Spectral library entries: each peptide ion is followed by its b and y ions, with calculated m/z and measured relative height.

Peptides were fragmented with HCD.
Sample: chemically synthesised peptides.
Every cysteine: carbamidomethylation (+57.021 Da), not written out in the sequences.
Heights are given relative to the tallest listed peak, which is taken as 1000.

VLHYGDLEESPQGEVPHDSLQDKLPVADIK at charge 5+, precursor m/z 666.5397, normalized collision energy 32
[
| 147.113 | 340 | y1,
| 213.160 | 30 | b2,
| 260.197 | 1000 | y2,
| 321.695 | 170 | y6(2+),
| 343.169 | 50 | b6(2+),
| 350.219 | 420 | b3,
| 375.224 | 90 | y3,
| 378.237 | 30 | y7(2+),
| 399.711 | 50 | b7(2+),
| 442.284 | 30 | y8(2+),
| 446.261 | 140 | y4,
| 464.232 | 150 | b8(2+),
| 499.798 | 10 | y9(2+),
| 513.282 | 140 | b4,
| 526.954 | 10 | y14(3+),
| 528.753 | 120 | b9(2+),
| 545.329 | 40 | y5,
| 559.305 | 120 | y15(3+),
| 570.303 | 70 | b5,
| 572.269 | 60 | b10(2+),
| 592.328 | 40 | y16(3+),
| 620.369 | 10 | y11(2+),
| 642.382 | 980 | y6,
| 654.349 | 110 | y18(3+),
| 663.885 | 80 | y12(2+),
| 685.330 | 530 | b6,
| 697.036 | 40 | y19(3+),
| 721.398 | 80 | y13(2+),
| 729.387 | 630 | y20(3+),
| 755.466 | 160 | y7,
| 758.397 | 110 | y21(3+),
| 789.928 | 70 | y14(2+),
| 798.414 | 510 | b7,
| 801.411 | 20 | y22(3+),
| 838.454 | 530 | y15(2+),
| 883.561 | 70 | y8,
| 887.989 | 90 | y16(2+),
| 920.463 | 20 | y25(3+),
| 927.457 | 450 | b8,
| 952.510 | 30 | y17(2+),
| 981.021 | 300 | y18(2+),
| 998.588 | 60 | y9,
| 1045.050 | 40 | y19(2+),
| 1056.500 | 220 | b9,
| 1061.526 | 20 | b29(3+),
| 1093.576 | 30 | y20(2+),
| 1143.532 | 110 | b10,
| 1239.731 | 10 | y11,
| 1326.763 | 20 | y12,
| 1441.790 | 20 | y13
]

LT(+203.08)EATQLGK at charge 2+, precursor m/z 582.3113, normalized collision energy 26
[
| 147.113 | 20 | y1,
| 317.218 | 130 | y3,
| 373.706 | 30 | y7(2+),
| 445.277 | 160 | y4,
| 546.325 | 220 | y5,
| 617.362 | 370 | y6,
| 746.404 | 1000 | y7
]

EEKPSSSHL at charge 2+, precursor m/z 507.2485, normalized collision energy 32
[
| 132.102 | 20 | y1,
| 259.092 | 30 | b2,
| 269.161 | 190 | y2,
| 314.158 | 40 | y6(2+),
| 356.193 | 40 | y3,
| 378.206 | 180 | y7(2+),
| 387.187 | 20 | b3,
| 441.701 | 80 | b8(2+),
| 442.727 | 20 | y8(2+),
| 443.225 | 70 | y4,
| 530.257 | 110 | y5,
| 627.310 | 1000 | y6,
| 745.336 | 30 | b7,
| 755.405 | 80 | y7
]

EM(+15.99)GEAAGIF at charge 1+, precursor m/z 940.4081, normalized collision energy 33
[
| 277.085 | 842 | b2,
| 279.170 | 246 | y2,
| 334.107 | 1000 | b3,
| 463.149 | 474 | b4,
| 605.224 | 263 | b6,
| 662.245 | 579 | b7
]

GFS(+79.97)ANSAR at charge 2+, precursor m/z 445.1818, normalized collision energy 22
[
| 175.119 | 80 | y1,
| 205.097 | 430 | b2,
| 224.119 | 20 | y4(2+),
| 246.156 | 70 | y2,
| 333.188 | 290 | y3,
| 343.137 | 10 | y6(2+),
| 372.096 | 160 | b3,
| 416.671 | 140 | y7(2+),
| 447.231 | 750 | y4,
| 518.268 | 420 | y5,
| 557.176 | 20 | b5,
| 685.266 | 1000 | y6
]

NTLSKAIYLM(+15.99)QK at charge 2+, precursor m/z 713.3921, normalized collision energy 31
[
| 147.113 | 230 | y1,
| 216.098 | 1000 | b2,
| 275.171 | 230 | y2,
| 329.182 | 330 | b3,
| 416.214 | 230 | b4,
| 422.207 | 390 | y3,
| 446.250 | 20 | b8(2+),
| 502.792 | 20 | b9(2+),
| 505.789 | 90 | y8(2+),
| 535.291 | 300 | y4,
| 544.309 | 90 | b5,
| 549.305 | 140 | y9(2+),
| 605.847 | 290 | y10(2+),
| 615.346 | 310 | b6,
| 640.339 | 20 | b11(2+),
| 656.371 | 170 | y11(2+),
| 698.354 | 620 | y5,
| 728.430 | 260 | b7,
| 811.438 | 400 | y6,
| 882.475 | 750 | y7,
| 891.493 | 170 | b8,
| 1004.578 | 90 | b9,
| 1010.570 | 360 | y8,
| 1097.602 | 720 | y9,
| 1151.613 | 50 | b10,
| 1210.686 | 200 | y10,
| 1279.672 | 40 | b11
]

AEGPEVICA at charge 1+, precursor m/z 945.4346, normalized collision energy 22
[
| 250.086 | 30 | y2,
| 363.170 | 60 | y3,
| 462.238 | 40 | y4,
| 484.204 | 70 | b5,
| 583.272 | 680 | b6,
| 688.333 | 100 | y6,
| 696.356 | 1000 | b7,
| 745.355 | 270 | y7,
| 856.387 | 350 | b8,
| 874.398 | 10 | y8
]